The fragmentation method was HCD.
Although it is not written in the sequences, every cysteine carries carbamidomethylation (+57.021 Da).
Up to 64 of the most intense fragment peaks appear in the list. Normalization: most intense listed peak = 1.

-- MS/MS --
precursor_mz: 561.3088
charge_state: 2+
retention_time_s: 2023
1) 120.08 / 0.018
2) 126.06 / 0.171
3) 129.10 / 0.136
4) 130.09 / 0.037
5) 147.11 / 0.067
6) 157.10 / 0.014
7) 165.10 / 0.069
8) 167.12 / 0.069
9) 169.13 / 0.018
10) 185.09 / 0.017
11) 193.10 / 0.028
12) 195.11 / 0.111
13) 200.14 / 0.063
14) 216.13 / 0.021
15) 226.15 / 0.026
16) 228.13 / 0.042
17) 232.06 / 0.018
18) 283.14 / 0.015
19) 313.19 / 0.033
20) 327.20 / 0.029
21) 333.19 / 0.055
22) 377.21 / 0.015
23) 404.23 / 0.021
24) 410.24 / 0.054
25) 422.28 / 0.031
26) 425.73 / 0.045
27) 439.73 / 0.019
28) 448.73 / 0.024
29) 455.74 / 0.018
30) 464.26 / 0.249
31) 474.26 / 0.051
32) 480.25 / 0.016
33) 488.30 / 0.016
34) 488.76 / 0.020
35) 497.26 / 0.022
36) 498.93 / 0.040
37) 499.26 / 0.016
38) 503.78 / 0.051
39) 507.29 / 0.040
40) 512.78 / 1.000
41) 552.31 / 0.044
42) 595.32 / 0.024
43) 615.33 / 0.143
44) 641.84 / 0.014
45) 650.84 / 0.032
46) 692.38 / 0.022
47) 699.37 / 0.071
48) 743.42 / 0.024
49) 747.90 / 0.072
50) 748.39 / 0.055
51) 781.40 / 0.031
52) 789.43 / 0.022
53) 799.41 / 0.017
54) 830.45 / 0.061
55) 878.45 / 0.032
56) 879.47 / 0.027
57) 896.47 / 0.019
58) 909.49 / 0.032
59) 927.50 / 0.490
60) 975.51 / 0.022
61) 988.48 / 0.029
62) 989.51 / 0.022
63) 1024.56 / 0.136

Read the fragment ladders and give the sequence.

The precursor at m/z 561.3088, charge 2+, has a neutral mass of 1120.603 Da.

For the y series, read from the C-terminus and start from water plus a proton (19.018):
y1 147.11: +128.09 = K
y2 333.19: +186.08 = W
y3 404.23: +71.04 = A
y5 615.33: +211.10 = possibly N + P (order not shown)
y6 743.42: +128.09 = K
y7 830.45: +87.03 = S
y8 927.50: +97.05 = P
y9 1024.56: +97.06 = P
Subtract the last y ion from the whole peptide (MH+): 97.05 = P

b series, reading in from the N-terminus, initial value a proton (1.007):
b2 195.11: +194.10 = perhaps P + P
b 507.29: +312.18 = a stretch of undetermined residues
b 789.43: +282.14 = a stretch of undetermined residues
b 975.51: +186.08 = W
Final b -> MH+ less water: 128.09 = K

Together the steps give PPPSK[211.10 Da]AWK, with each open stretch written as its mass.

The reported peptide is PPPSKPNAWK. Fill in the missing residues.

- PN: calculated 211.096, observed 211.10
Total: 1120.603 Da calculated, 1120.603 Da from the precursor.

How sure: confident
Ion assignments:
512.78: y9^2+
927.50: y8
464.26: y8^2+
615.33: y5
1024.56: y9
129.10: y1-18
195.11: b2
167.12: a2
147.11: y1
830.45: y7
333.19: y2
410.24: internal PPSK
503.78: y9-18^2+
552.31: p-18^2+
507.29: b5
130.09: y1-17
313.19: internal PSK
909.49: y8-18
226.15: internal KP
743.42: y6
595.32: internal PSKPNA
975.51: b9
789.43: b8
216.13: internal SK
404.23: y3
455.74: y8-17^2+
185.09: internal PS
283.14: internal PNA
157.10: internal PS-28